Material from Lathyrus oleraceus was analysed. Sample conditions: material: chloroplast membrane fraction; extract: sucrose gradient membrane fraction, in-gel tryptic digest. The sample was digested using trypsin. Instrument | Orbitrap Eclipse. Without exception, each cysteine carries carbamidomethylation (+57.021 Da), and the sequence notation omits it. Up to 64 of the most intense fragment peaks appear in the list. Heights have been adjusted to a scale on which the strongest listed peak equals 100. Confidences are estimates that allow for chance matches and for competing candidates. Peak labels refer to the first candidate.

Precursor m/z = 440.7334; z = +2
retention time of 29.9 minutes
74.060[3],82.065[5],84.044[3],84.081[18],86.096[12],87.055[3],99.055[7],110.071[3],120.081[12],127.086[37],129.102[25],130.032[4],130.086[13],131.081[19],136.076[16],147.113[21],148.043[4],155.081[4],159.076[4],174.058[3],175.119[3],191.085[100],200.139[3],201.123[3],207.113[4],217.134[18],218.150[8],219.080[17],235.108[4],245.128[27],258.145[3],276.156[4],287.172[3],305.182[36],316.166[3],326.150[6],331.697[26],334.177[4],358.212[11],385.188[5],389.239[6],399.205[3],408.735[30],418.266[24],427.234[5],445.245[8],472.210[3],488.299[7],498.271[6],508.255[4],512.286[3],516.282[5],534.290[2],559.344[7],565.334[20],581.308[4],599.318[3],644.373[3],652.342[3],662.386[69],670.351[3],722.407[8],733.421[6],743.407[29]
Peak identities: 191.085 = a2, 662.386 = y6, 305.182 = y3, 408.735 = parent-CH4SO^2, 245.128 = int(PF), 331.697 = y6^2, 129.102 = y1-H2O, 418.266 = y4, 147.113 = y1, 565.334 = y5, 131.081 = int(SA-CO), 217.134 = int(PF-CO), 84.081 = K-NH3 immonium, 219.080 = b2, 130.086 = y1-NH3, 86.096 = L/I immonium, 120.081 = F immonium, 358.212 = y7-H2O^2, 445.245 = int(PFIS), 218.150 = y2, 733.421 = y7, 516.282 = int(PFISA), 159.076 = int(SA), 155.081 = b2-CH4SO, 599.318 = b6-CH4SO, 201.123 = y2-NH3, 512.286 = b5-CH4SO, 644.373 = y6-H2O, 399.205 = b4-CH4SO, 316.166 = int(APF), 287.172 = y3-H2O, 200.139 = y2-H2O
Top candidate: M[+15.9949]APFISAK, near certain, 99%
Modified residues: oxidation on M1
Formula: C40H65N9O11S
Calculated monoisotopic mass: 879.4524 Da
Bonds covered: 7 of 7
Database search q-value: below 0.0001
Measured neutral mass: 879.452 Da